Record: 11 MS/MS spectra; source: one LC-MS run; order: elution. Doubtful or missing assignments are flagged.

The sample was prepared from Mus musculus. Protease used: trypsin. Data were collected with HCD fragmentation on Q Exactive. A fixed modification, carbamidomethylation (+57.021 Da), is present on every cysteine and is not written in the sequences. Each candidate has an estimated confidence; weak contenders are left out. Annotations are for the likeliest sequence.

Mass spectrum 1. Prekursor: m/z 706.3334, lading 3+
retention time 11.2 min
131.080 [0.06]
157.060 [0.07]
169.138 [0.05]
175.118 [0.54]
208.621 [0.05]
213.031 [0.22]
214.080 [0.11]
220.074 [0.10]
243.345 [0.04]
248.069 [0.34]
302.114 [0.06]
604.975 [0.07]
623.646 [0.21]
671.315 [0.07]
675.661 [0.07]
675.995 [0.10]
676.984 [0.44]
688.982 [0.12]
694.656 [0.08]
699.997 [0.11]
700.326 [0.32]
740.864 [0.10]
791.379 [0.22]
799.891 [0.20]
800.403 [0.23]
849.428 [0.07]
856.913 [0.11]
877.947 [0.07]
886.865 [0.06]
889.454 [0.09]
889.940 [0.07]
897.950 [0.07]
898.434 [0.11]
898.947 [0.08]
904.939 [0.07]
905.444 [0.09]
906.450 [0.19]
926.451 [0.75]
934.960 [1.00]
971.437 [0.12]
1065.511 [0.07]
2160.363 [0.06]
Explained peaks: 175.12 y1 | 799.89 y12(2+) | 849.43 y13(2+) | 877.95 y14(2+) | 906.45 y15(2+) | 934.96 y16(2+) | 623.65 y16(3+) | 676.98 y17(3+) | 248.07 b2 | 971.44 b17(2+) | 740.86 y11-NH3(2+) | 791.38 y12-NH3(2+) | 926.45 y16-NH3(2+) | 220.07 a2 | 700.00 precursor-H2O(3+) | 700.33 precursor-NH3(3+)
Candidates, best first:
1. SCGGGVTSQERHCLQQRR at M+1	fairly high, 90%
Modified residues: only the fixed ones | Formula: C81H138N34O29S2 | Cleavages seen: 7 of 17 | Measured neutral mass: 2115.978 Da (M+1 peak)

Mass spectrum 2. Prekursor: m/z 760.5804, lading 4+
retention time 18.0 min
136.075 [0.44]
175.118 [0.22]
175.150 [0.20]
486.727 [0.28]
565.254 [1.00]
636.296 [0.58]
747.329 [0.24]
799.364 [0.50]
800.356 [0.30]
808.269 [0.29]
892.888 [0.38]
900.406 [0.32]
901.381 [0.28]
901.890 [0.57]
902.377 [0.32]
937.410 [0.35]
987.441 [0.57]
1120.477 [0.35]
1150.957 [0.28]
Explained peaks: 175.12 y1 | 565.25 y4 | 636.30 y5 | 799.36 y6 | 900.41 y7 | 987.44 y8 | 902.38 b16(2+) | 136.08 Y immonium
Candidates, best first:
1. WKLSSHEPCSATCTTGVM(ox)STYAMCVR at M+3	fairly high, 90%
Modified residues: oxidation on M18 | Formula: C125H198N36O42S5 | Cleavages seen: 7 of 25 | Measured neutral mass: 3038.292 Da (M+3 peak)

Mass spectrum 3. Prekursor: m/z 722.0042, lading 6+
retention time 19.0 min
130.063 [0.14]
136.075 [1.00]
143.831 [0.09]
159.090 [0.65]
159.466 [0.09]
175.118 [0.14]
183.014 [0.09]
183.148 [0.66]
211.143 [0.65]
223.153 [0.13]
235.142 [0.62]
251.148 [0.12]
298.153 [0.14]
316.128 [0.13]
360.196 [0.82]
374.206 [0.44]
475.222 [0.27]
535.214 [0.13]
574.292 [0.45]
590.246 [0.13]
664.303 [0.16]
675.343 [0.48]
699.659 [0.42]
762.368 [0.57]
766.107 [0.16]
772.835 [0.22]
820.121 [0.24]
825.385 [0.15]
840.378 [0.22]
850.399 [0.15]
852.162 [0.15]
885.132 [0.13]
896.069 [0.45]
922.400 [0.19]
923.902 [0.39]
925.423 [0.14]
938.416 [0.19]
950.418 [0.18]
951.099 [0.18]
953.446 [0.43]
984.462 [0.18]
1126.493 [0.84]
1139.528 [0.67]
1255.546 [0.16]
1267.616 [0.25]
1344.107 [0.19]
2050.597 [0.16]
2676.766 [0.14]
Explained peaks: 175.12 y1 | 360.20 y3 | 475.22 y4 | 574.29 y5 | 675.34 y6 | 762.37 y7 | 922.40 y8 | 772.84 y13(2+) | 923.90 y16(2+) | 699.66 y18(3+) | 896.07 y23(3+) | 950.42 y24(3+) | 825.39 b7 | 953.45 b8 | 1139.53 b9 | 1267.62 b10 | 984.46 b16(2+) | 235.14 a2 | 183.15 int(PL-CO) | 211.14 int(PL) | 223.15 int(HI-CO) | 251.15 int(HI) | 374.21 int(PLY) | 590.25 int(PDDYV) | 136.08 Y immonium | 159.09 W immonium
Candidates, best first:
1. VYDGRAYQWKPLYPDDYVHISSKPCDLHCSTVDGQR at M+1	fairly high, 90%
Modified residues: only the fixed ones | Formula: C191H281N53O59S2 | Cleavages seen: 17 of 35 | Measured neutral mass: 4325.982 Da (M+1 peak)

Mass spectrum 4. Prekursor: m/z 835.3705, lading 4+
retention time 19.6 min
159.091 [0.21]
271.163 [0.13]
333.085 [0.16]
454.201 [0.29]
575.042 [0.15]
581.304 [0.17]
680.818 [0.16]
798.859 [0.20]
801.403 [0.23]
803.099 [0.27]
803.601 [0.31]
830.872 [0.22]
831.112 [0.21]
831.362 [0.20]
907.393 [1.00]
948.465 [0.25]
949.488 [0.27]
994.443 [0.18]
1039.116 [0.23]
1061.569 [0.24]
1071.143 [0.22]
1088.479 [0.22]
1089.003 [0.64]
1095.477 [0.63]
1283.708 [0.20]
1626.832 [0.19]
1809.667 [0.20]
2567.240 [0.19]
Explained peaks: 907.39 y7 | 454.20 y7(2+) | 994.44 y8 | 1095.48 y9 | 803.10 y25(4+) | 581.30 b5 | 830.87 precursor-NH3(4+) | 159.09 W immonium
Candidates, best first:
1. KPPEESTCFERPCFKWYTSPWSECTK at M+1	low, 60%
Measured neutral mass: 3337.453 Da (M+1 peak)

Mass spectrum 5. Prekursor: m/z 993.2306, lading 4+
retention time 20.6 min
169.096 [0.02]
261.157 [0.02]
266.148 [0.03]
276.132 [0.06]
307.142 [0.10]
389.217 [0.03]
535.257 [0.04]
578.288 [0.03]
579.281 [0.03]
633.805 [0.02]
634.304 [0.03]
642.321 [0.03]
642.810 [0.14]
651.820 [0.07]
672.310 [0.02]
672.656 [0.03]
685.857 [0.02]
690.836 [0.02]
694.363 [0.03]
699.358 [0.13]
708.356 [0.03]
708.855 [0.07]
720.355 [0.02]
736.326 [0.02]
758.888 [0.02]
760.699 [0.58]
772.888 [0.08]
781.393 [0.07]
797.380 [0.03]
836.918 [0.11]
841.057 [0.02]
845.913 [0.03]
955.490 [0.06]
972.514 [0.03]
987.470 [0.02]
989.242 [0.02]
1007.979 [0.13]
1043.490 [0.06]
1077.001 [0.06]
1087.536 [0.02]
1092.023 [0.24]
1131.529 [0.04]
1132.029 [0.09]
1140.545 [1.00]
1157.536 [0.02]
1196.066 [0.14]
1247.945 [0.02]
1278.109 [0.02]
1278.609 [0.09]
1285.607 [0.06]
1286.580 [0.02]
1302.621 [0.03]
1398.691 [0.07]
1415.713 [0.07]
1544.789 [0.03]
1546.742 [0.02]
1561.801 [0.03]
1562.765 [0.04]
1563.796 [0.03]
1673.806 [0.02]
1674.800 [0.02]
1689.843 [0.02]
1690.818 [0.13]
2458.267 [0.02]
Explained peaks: 307.14 y2 | 535.26 y4 | 736.33 y6 | 1007.98 y18(2+) | 672.31 y18(3+) | 1043.49 y19(2+) | 1092.02 y20(2+) | 1140.55 y21(2+) | 760.70 y21(3+) | 1278.11 y23(2+) | 1398.69 y25(2+) | 972.51 b9 | 1087.54 b10 | 1302.62 b12 | 651.82 b12(2+) | 1415.71 b13 | 708.36 b13(2+) | 1562.77 b14 | 1690.82 b15 | 845.91 b15(2+) | 1131.53 y21-H2O(2+) | 1132.03 y21-NH3(2+) | 1196.07 y22-NH3(2+) | 955.49 b9-NH3 | 1157.54 b11-NH3 | 579.28 b11-NH3(2+) | 1285.61 b12-NH3 | 642.81 b12-H2O(2+) | 699.36 b13-H2O(2+) | 1544.79 b14-H2O | 772.89 b14-H2O(2+) | 1673.81 b15-NH3 | 836.92 b15-H2O(2+) | 169.10 int(PA) | 261.16 int(LF) | 266.15 int(PPA) | 276.13 int(FQ) | 389.22 int(QLF) | 1674.80 b15-NH3 isotope
Candidates, best first:
1. QTSSERLGLN(deam)SQLFQPPAPEVELGPSRGQESNEVCK	fairly high, 85%
Modified residues: deamidation on N10 | Formula: C167H269N49O61S | Cleavages seen: 13 of 35 | Measured neutral mass: 3968.893 Da

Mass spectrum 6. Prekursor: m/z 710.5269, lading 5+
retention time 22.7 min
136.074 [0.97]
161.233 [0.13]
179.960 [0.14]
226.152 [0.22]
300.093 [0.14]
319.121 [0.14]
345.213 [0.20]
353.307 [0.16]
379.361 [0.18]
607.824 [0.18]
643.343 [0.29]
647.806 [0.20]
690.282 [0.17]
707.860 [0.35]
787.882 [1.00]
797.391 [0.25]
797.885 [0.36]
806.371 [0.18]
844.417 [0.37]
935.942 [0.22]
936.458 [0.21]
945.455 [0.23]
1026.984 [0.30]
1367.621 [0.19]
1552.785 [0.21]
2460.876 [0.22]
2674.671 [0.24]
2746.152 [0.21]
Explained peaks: 607.82 y10(2+) | 643.34 y11(2+) | 707.86 y12(2+) | 787.88 y13(2+) | 844.42 y14(2+) | 945.46 y16(2+) | 1026.98 y17(2+) | 806.37 b6 | 1367.62 b24(2+) | 936.46 y16-H2O(2+) | 690.28 b12-NH3(2+) | 319.12 a2 | 136.07 Y immonium
Candidates, best first:
1. CWKMLSPGFDSSVYSDLCEATEAVRPEERK at M+1	fairly high, 90%
Modified residues: only the fixed ones | Formula: C152H235N41O51S3 | Cleavages seen: 9 of 29 | Measured neutral mass: 3547.598 Da (M+1 peak)

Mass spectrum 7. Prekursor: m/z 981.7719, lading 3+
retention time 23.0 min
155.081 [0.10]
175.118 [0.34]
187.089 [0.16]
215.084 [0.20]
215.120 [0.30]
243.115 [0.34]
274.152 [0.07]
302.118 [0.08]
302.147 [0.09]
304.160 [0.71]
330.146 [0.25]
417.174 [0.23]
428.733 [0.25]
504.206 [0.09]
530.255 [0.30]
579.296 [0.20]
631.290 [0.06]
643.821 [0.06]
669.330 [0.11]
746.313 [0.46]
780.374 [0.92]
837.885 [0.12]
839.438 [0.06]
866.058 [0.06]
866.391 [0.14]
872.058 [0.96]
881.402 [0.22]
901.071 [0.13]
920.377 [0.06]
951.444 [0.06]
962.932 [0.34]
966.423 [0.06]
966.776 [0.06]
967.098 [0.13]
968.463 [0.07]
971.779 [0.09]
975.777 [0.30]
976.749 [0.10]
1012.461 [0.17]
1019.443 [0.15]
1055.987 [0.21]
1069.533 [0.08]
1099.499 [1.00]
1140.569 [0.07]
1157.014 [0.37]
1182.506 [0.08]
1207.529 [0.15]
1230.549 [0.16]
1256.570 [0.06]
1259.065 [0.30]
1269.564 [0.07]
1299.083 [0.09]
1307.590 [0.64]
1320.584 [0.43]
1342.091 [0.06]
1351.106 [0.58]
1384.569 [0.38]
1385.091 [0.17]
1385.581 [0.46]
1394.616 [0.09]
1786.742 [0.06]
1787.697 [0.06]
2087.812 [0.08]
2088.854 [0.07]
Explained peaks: 175.12 y1 | 304.16 y2 | 530.26 y4 | 428.73 y7(2+) | 579.30 y10(2+) | 643.82 y11(2+) | 780.37 y13(2+) | 837.89 y14(2+) | 881.40 y15(2+) | 962.93 y16(2+) | 1012.46 y17(2+) | 1055.99 y18(2+) | 1099.50 y19(2+) | 1157.01 y20(2+) | 1230.55 y21(2+) | 1259.07 y22(2+) | 1307.59 y23(2+) | 872.06 y23(3+) | 1342.09 y24(2+) | 330.15 b3 | 631.29 b6 | 746.31 b7 | 920.38 b9 | 1019.44 b10 | 1182.51 b11 | 1384.57 b13 | 1207.53 b22(2+) | 1320.58 b24(2+) | 1385.09 b25(2+) | 669.33 y5-NH3 | 839.44 y7-NH3 | 968.46 y8-NH3 | 1069.53 y9-NH3 | 1140.57 y10-NH3 | 1299.08 y23-NH3(2+) | 243.12 b2-H2O | 302.15 a3 | 975.78 precursor-H2O(3+) | 155.08 int(PG) | 417.17 int(PGFD) | 504.21 int(PGFDS) | 1385.58 b25(2+) isotope
Candidates, best first:
1. M(ox)LS(-h2o)PGFDSSVYSDLCEATEAVRPEER	very low, 30%
Measured neutral mass: 2942.294 Da

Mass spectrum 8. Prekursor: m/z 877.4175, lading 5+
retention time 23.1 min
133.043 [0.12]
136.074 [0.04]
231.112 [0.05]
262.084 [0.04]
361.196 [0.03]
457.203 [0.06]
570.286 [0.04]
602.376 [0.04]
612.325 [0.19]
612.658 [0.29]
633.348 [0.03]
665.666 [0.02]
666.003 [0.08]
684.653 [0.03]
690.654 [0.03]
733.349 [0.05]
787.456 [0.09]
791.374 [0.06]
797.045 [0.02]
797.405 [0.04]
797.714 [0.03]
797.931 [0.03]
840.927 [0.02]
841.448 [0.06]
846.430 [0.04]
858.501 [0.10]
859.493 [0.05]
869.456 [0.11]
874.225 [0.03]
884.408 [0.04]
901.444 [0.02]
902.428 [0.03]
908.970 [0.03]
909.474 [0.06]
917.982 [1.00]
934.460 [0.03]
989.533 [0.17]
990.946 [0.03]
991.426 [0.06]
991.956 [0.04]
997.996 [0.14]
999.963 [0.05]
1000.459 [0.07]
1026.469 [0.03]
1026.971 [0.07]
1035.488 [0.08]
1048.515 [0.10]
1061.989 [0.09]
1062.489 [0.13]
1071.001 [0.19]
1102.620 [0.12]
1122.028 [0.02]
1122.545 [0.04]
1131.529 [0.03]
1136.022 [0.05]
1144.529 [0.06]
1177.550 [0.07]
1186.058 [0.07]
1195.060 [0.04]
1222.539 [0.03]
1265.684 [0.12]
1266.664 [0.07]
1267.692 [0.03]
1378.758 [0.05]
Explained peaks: 840.93 y14(2+) | 902.43 y23(3+) | 1048.52 b20-H2O(2+)
Candidates, best first:
1. VHSPGHPHAHLPEHSGHELGHGHQELDPDN(deam)EGELRHTRK at M+1	very low, 15%
2. VHSPGHPHAHLPEHSGHELGHGHQELDPDNEGELRHTRK at M+2	very low, 15%
The extra dalton could be deamidation or an isotope peak.
Measured neutral mass: 4382.051 Da (M+1 peak)

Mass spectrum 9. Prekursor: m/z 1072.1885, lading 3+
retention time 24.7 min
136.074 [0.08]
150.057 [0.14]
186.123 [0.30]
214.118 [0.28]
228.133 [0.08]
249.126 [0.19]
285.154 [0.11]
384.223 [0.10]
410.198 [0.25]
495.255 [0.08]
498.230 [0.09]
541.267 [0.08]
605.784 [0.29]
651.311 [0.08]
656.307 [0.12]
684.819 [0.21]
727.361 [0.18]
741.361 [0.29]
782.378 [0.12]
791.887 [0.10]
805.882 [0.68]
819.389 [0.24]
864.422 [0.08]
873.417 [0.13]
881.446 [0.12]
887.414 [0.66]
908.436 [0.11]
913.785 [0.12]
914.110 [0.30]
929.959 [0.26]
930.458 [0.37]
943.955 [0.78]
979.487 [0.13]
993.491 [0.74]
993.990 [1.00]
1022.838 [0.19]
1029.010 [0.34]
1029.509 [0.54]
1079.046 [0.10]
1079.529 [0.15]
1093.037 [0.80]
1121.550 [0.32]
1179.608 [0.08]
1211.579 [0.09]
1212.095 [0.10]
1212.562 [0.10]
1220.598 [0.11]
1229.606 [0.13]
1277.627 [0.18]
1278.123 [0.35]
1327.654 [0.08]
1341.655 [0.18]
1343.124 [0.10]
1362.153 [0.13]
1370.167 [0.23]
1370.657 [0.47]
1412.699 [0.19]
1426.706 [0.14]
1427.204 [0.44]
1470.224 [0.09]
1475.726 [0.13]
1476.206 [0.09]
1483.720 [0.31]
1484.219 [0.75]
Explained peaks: 150.06 y1 | 249.13 y2 | 819.39 b6 | 410.20 b6(2+) | 541.27 b8(2+) | 605.78 b9(2+) | 656.31 b10(2+) | 684.82 b11(2+) | 741.36 b12(2+) | 805.88 b13(2+) | 887.41 b14(2+) | 943.96 b15(2+) | 993.49 b16(2+) | 1029.01 b17(2+) | 1093.04 b18(2+) | 1121.55 b19(2+) | 1220.60 b21(2+) | 1277.63 b22(2+) | 1341.66 b23(2+) | 1370.17 b24(2+) | 1426.71 b25(2+) | 1483.72 b26(2+) | 1211.58 y12-H2O | 1212.56 y12-NH3 | 1212.10 b21-NH3(2+) | 186.12 int(NV-CO) | 214.12 int(NV) | 228.13 int(LN) | 285.15 int(GLN) | 384.22 int(GLNV) | 498.23 int(PTNQG) | 136.07 Y immonium | 993.99 b16(2+) isotope | 1029.51 b17(2+) isotope | 1278.12 b22(2+) isotope | 1370.66 b24(2+) isotope | 1427.20 b25(2+) isotope | 1484.22 b26(2+) isotope
Candidates, best first:
1. YRRPMDVYETGIEYIVAQGPTNQGLNVM	high, 99%
Modified residues: none | Formula: C141H220N38O44S2 | Cleavages seen: 20 of 27 | Measured neutral mass: 3213.544 Da | Peptide ends: one end was not made by the enzyme

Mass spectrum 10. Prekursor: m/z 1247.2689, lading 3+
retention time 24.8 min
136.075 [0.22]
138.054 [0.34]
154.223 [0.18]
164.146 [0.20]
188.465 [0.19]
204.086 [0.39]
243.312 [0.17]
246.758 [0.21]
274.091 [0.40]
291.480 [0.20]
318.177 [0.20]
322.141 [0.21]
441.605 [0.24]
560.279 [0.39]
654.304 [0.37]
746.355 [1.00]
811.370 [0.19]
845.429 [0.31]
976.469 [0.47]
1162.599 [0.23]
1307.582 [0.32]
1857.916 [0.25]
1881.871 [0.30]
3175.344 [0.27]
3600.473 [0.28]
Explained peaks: 318.18 y3 | 560.28 y5 | 746.36 y6 | 845.43 y7 | 976.47 y8 | 1307.58 b11 | 654.30 b11(2+) | 1881.87 b16 | 136.08 Y immonium
Candidates, best first:
1. RPM(ox)DVYETGIEYIVAQGPTNQGLNVMVWNQNGK at M+2	low, 55%
Measured neutral mass: 3738.785 Da (M+2 peak)

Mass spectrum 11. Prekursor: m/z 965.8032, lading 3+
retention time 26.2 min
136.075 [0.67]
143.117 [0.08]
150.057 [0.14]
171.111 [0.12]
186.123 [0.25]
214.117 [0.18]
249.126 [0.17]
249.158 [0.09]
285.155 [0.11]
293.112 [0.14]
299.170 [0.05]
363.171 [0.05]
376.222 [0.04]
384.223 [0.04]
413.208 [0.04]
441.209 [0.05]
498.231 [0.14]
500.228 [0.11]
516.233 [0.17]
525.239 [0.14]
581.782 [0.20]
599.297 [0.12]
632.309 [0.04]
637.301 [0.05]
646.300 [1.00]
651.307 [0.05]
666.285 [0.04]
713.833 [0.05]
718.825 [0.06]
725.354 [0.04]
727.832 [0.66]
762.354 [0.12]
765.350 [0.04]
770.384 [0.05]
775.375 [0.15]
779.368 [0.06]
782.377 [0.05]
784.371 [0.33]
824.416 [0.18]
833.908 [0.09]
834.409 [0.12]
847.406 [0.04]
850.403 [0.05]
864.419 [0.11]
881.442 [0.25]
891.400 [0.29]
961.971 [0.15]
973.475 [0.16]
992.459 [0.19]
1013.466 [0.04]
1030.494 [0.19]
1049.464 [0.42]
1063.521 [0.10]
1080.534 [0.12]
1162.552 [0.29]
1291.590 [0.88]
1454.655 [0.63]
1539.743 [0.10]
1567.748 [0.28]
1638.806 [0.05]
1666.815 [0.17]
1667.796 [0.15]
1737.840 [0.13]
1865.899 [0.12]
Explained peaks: 150.06 y1 | 249.13 y2 | 363.17 y3 | 775.38 y7 | 973.48 y9 | 1030.49 y10 | 500.23 b4 | 599.30 b5 | 762.35 b6 | 891.40 b7 | 992.46 b8 | 1049.46 b9 | 525.24 b9(2+) | 1162.55 b10 | 581.78 b10(2+) | 1291.59 b11 | 646.30 b11(2+) | 1454.66 b12 | 727.83 b12(2+) | 1567.75 b13 | 784.37 b13(2+) | 1666.82 b14 | 833.91 b14(2+) | 1737.84 b15 | 1865.90 b16 | 961.97 b17(2+) | 1013.47 y10-NH3 | 516.23 b9-H2O(2+) | 637.30 b11-H2O(2+) | 718.83 b12-H2O(2+) | 1539.74 a13 | 1638.81 a14 | 143.12 int(GI-CO) | 171.11 int(GI) | 186.12 int(NV-CO) | 214.12 int(NV) | 285.16 int(GLN) | 293.11 int(YE) | 299.17 int(VAQ) | 376.22 int(YIV) | 384.22 int(GLNV) | 441.21 int(PTNQ) | 498.23 int(PTNQG) | 136.08 Y immonium | 834.41 b14(2+) isotope
Candidates, best first:
1. RPMDVYETGIEYIVAQGPTNQGLNVM	high, 99%
Modified residues: none | Formula: C126H199N33O41S2 | Cleavages seen: 18 of 25 | Measured neutral mass: 2894.388 Da | Peptide ends: one end was not made by the enzyme